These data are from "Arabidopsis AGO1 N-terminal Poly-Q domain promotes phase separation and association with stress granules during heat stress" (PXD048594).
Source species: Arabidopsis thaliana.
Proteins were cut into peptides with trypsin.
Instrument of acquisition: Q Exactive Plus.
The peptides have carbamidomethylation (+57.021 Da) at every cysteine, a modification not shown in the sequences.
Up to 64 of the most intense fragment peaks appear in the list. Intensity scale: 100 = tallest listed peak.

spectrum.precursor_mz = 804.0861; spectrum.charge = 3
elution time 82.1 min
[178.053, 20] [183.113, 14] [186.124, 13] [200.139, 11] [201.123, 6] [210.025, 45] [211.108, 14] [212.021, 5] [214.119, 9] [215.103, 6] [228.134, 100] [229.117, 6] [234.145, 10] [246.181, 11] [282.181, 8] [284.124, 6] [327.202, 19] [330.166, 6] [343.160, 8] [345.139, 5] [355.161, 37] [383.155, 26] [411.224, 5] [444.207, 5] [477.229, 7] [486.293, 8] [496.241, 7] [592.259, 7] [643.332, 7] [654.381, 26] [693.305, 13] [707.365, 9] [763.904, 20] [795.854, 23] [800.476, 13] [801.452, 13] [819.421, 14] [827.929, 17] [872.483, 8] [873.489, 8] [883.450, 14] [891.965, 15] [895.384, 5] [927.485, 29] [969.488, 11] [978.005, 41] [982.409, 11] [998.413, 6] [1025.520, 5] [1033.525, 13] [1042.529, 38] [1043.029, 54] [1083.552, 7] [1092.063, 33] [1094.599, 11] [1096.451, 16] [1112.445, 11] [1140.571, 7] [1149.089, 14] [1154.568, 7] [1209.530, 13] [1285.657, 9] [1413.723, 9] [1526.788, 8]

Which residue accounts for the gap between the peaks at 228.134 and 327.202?
The distance between the peaks is 99.068, which fits the residue mass of valine (V), 99.068.

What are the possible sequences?
INVETAQQLQNQQDNRGNIVK
Match confidence: 0.99
Could also be: nothing close

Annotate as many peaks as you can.
y2 +VK (246.181), y7 (800.476), y11 (1285.657), y11 2+ (643.332), y12 +Q (1413.723), y12 2+ (707.365), y13 +L (1526.788), y13 2+ (763.904), y14 2+ +Q (827.929), y15 2+ +Q (891.965), y16 2+ +A (927.485), y17 2+ +T (978.005), y18 2+ +E (1042.529), y19 2+ +V (1092.063), y20 2+ +N (1149.089), b2 +IN (228.134), b3 +V (327.202), b17 2+ (969.488), y14-NH3 2+ (819.421), y15-NH3 2+ (883.450), y18-H2O 2+ (1033.525), y19-NH3 2+ (1083.552), y20-NH3 2+ (1140.571), b2-NH3 (211.108), a2 (200.139), int NV-CO (186.124), int VE-CO (201.123), int NV (214.119), int VE (229.117), int VET (330.166), int NVE (343.160), int NVET (444.207), y18 2+ isotope (1043.029)